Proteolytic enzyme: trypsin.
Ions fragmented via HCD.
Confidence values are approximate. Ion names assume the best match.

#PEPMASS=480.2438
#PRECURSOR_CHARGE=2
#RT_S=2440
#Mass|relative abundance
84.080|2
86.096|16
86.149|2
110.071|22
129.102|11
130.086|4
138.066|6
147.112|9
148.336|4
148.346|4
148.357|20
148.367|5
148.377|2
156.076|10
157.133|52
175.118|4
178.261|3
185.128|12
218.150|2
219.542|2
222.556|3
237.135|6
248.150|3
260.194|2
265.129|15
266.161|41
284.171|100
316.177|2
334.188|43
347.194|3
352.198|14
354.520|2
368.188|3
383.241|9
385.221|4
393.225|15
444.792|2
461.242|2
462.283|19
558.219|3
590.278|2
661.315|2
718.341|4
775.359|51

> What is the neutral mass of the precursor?
By the relation M = (m/z − 1.00728) × 2, M is 958.473 Da.

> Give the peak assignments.
147.112 is y1, 218.150 is y2, 347.194 is y3, 461.242 is y4, 590.278 is y5, 661.315 is y6, 718.341 is y7, 775.359 is y8, 185.128 is b2, 129.102 is y1-H2O, 130.086 is y1-NH3, 352.198 is b5-H2O, 157.133 is a2, 84.080 is imm. K-NH3, 86.096 is imm. L/I

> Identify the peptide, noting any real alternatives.
AIGGAENEAK - 99%

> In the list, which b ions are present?
b2.

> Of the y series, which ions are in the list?
y1, y2, y3, y4, y5, y6, y7 and y8.

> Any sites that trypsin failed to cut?
No site was missed.